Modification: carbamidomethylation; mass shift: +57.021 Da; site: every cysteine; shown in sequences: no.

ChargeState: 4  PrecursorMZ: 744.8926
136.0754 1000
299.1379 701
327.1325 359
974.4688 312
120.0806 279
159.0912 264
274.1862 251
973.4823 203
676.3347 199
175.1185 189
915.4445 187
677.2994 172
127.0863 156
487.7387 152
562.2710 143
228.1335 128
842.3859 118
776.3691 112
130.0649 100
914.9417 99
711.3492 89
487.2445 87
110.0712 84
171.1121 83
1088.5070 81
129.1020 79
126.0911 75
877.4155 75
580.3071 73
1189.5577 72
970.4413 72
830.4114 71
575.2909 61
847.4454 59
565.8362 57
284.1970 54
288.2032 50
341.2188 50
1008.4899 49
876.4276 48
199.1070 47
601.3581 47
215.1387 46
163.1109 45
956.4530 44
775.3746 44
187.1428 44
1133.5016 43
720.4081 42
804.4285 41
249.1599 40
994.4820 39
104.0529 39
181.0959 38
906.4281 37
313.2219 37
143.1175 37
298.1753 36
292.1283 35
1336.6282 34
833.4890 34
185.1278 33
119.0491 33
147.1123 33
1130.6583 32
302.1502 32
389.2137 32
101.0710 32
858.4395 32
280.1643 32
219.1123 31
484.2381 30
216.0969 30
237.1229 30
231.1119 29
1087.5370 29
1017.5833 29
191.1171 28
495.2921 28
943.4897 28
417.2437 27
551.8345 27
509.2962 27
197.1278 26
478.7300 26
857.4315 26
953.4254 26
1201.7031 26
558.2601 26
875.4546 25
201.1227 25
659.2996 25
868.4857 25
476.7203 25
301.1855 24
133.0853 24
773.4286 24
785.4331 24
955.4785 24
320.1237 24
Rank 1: YYIGGILK[Acetyl]HAPSLLAFTNPTVN[Deamidated]SYHR picked at isotope +1
Confidence: moderate
Observed mass: 2975.541 Da (M+1 peak)
Fragment matches:
mz,ion
175.1185,y1
562.2710,y4
677.2994,y5
776.3691,y6
877.4155,y7
974.4688,y8
487.7387,y8^2
1088.5070,y9
1189.5577,y10
1336.6282,y11
327.1325,b2
956.4530,y8-H2O
478.7300,y8-H2O^2
299.1379,a2
171.1121,internal IG
181.0959,internal PT-H2O
185.1278,internal LA
191.1171,internal AF-CO
199.1070,internal PT
201.1227,internal SL
216.0969,internal TN
219.1123,internal AF
228.1335,internal IGG
280.1643,internal PSL-H2O
284.1970,internal LK[Acetyl]
298.1753,internal PSL
341.2188,internal IGGI
110.0712,imm H
120.0806,imm F
126.0911,imm K(ac)-NH3
136.0754,imm Y
143.1175,imm K(ac)

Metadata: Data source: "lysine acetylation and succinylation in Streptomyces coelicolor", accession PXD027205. The sample analysed here came from Streptomyces coelicolor. The sample: strain: M145; material: mycelium cells; medium: TSB with 50 mM glucose; time: log phase, 2 days. Protein digestion was performed with trypsin. Data were collected with HCD fragmentation on Q Exactive HF-X.